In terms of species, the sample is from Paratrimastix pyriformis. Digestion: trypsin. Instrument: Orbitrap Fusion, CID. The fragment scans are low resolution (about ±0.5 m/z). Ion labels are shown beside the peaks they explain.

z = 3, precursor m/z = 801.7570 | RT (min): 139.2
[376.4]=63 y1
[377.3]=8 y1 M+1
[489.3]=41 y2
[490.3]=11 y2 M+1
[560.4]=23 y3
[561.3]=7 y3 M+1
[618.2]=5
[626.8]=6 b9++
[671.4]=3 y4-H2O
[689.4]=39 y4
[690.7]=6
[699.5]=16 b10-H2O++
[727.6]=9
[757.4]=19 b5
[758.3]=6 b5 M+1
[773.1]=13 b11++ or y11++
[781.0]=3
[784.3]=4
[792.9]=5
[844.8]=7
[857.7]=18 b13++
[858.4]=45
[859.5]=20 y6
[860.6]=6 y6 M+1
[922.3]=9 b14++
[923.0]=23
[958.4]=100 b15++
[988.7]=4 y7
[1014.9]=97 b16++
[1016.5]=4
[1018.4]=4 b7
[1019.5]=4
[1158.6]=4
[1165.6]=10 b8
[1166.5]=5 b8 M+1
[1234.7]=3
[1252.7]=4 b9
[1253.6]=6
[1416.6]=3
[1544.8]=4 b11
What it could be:
- (tmt)-ADIEVTC(cam)FSYEGIEAIK(tmt) - near certain, 99%
Chemical formula: C102[13C]8H173N21[15N]2O34S
Calculated monoisotopic mass: 2402.2445 Da
Matched intensity: 80%
Backbone bonds with an ion: 10 of 16
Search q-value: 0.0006
Protein match: Eukaryotic translation initiation factor 2 subunit alpha (PAPYR_1925, A0ABQ8UTP2)
Location: 187-203
Taxon: Paratrimastix pyriformis